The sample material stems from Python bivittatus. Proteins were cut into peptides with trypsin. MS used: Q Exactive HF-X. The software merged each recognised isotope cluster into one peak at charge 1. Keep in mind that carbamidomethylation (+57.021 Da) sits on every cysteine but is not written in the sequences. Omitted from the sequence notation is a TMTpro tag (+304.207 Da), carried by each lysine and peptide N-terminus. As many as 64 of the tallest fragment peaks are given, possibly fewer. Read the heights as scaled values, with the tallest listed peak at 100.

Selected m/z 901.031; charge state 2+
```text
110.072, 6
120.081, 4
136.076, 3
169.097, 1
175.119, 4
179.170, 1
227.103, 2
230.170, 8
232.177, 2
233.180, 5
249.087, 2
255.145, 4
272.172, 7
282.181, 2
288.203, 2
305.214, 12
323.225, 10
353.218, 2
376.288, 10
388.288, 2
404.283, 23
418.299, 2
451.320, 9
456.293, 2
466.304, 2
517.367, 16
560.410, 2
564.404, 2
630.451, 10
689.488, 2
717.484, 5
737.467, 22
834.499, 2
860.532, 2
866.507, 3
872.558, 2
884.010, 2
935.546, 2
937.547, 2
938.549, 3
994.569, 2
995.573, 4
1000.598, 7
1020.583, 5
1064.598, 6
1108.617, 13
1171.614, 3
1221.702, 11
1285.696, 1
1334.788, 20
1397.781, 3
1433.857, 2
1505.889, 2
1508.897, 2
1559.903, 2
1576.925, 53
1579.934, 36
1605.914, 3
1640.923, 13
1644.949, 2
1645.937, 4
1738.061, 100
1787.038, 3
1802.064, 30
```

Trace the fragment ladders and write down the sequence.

The precursor at m/z 901.031 with charge 2+ has a neutral mass of 1800.047 Da.

The y series goes from the C-terminus, and its starting value is water plus a proton (19.018):
y1 175.119: +156.101 = R
y2 272.172: +97.053 = P
y4 456.293: +184.121 = perhaps A + L/I (order unknown)
y 737.467: +281.174 = a stretch that the mass alone does not identify
y 866.507: +129.040 = E
y 937.547: +71.040 = A
y 1171.614: +234.067 = perhaps M(+15.99) + S (order unknown)
y 1397.781: +226.167 = a mass that would fit L/I + L/I
Remainder from the last y ion to MH+: 403.27 = V with the terminal +304.21

The b series goes from the N-terminus, and its starting value is a proton (1.007):
b1 404.283: +403.276 = V with the terminal +304.21
b2 517.367: +113.084 = L/I
b3 630.451: +113.084 = L/I
b4 717.484: +87.033 = S
b 1064.598: +347.114 = a stretch that the mass alone does not identify

Across the two ladders, b 717.484 to the complement of y 937.547: 147.03 = M(+15.99)

These singly charged ions give only part of the sequence: VLLSM(ox)AE<gap 281.174><gap 184.121>PR. Leu and Ile weigh the same, so both are written L.

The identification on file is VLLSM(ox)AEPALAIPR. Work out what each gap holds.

Gap 281.174 -> PAL (281.174)
Gap 184.121 -> AI (184.121)
Total: 1800.050 Da calculated, 1800.047 Da from the precursor.

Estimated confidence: 99%
Peak identities: 404.283 b1 | 737.467 y7 | 517.367 b2 | 305.214 cleaved tag | 630.451 b3 | 376.288 a1 | 1000.598 b7-CH4SO | 272.172 y2 | 1064.598 b7 | 717.484 b4 | 1020.583 y10-CH4SO | 255.145 y2-NH3 | 175.119 y1 | 1171.614 y11 | 1397.781 y13 | 866.507 y8 | 689.488 a4 | 353.218 internal-PALA | 937.547 y9 | 282.181 internal-PAL | 456.293 y4 | 466.304 internal-PALAI